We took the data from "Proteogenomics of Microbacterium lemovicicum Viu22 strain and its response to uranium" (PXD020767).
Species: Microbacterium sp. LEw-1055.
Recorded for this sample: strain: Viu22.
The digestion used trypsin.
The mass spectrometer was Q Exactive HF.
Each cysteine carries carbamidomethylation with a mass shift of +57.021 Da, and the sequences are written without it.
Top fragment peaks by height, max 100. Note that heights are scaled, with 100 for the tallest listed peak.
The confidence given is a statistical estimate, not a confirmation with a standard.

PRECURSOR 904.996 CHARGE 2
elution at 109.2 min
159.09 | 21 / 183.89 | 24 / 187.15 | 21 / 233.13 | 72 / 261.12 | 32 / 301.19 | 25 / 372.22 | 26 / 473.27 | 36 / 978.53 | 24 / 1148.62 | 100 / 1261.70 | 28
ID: IGFETLGLQTYLTAGPK, probable, 90%
Modified residues: none; Matched intensity: 58%; Bond coverage: 6 of 16; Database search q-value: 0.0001; Residues whose order the peaks leave open: I1-T5, G7-L8, Q9-L12, G15-K17
Peaks accounted for: 301.19 [y3+] | 372.22 [y4+] | 473.27 [y5+] | 978.53 [y9+] | 1148.62 [y11+] | 1261.70 [y12+]